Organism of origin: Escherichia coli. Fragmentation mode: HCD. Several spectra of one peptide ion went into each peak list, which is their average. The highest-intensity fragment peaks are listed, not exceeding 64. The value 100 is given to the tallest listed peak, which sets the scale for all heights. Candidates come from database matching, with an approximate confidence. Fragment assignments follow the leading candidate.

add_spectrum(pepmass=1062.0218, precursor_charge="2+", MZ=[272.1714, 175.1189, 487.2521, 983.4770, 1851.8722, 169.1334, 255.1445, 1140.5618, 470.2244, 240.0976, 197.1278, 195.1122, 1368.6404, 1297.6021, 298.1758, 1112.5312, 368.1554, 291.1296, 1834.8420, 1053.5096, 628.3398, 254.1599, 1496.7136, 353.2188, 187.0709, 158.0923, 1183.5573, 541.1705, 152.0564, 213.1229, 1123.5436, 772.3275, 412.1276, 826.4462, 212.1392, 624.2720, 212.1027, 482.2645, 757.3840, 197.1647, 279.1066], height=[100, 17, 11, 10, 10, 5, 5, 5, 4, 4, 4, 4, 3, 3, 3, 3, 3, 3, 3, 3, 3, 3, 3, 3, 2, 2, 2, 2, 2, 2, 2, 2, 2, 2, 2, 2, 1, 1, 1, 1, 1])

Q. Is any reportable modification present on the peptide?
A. No modification to report.

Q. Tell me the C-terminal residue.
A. That is arginine (R).

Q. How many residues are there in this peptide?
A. Its length is 18 residues.

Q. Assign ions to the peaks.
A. 175.1189 [y1 +R], 272.1714 [y2 +P], 628.3398 [y5 +QID], 757.3840 [y6 +E], 983.4770 [y8 +PE], 1112.5312 [y9 +E], 1183.5573 [y10 +A], 1297.6021 [y11 +N], 1368.6404 [y12 +A], 826.4462 [b7], 1140.5618 [b10 +NAE], 1851.8722 [b16], 158.0923 [y1-NH3], 254.1599 [y2-H2O], 255.1445 [y2-NH3], 353.2188 [b3-H2O], 482.2645 [b4-NH3], 1123.5436 [b10-NH3], 1834.8420 [b16-NH3], 1053.5096 [prec-NH3^2+]

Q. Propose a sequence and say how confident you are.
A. KLEQQQANAEPEEQIDPR (confidence 99%)

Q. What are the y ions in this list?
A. y1, y2, y5, y6, y8, y9, y10, y11 and y12.